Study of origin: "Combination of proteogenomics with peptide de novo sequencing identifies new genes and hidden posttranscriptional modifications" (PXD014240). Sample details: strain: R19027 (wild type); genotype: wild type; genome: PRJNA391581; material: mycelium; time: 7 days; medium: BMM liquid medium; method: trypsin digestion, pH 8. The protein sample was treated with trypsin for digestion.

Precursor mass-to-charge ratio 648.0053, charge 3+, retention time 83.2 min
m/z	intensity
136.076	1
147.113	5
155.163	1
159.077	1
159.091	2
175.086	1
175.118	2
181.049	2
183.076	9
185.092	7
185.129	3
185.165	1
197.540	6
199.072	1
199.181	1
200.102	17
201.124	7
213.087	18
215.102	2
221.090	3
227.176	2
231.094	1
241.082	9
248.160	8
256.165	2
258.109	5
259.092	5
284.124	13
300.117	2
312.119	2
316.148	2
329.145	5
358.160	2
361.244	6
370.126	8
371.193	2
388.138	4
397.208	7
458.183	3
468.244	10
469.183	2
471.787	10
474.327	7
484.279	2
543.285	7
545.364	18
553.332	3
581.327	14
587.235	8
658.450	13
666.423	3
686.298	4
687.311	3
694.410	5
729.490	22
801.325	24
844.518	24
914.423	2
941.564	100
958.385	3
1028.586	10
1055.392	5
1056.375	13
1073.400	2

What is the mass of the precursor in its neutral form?
1940.994 Da; that is (m/z − 1.00728) times 3.

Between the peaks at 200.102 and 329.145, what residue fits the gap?
Subtraction gives 129.043, which matches the residue mass of glutamate (E) (129.043).

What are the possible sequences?
AQEEEVDLSPDALALLTK (prob. 0.99)

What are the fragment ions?
- y1, 147.113
- b2-17, 183.076
- int. SP, 185.092
- int. AL, 185.129
- int. LL-28, 199.181
- b2, 200.102
- int. LS, 201.124
- int. PD, 213.087
- int. VD, 215.102
- int. LL, 227.176
- int. EE-18, 241.082
- y2, 248.160
- int. ALA, 256.165
- int. QE, 258.109
- int. EE, 259.092
- int. PDA, 284.124
- int. SPD, 300.117
- b3-17, 312.119
- int. DLS, 316.148
- b3, 329.145
- int. EEV, 358.160
- y3, 361.244
- int. DALA, 371.193
- int. PDAL, 397.208
- b4, 458.183
- int. PDALA, 468.244
- y4, 474.327
- y5, 545.364
- int. PDALAL, 581.327
- b5, 587.235
- y6, 658.450
- b6, 686.298
- y7, 729.490
- b7, 801.325
- y8, 844.518
- y9, 941.564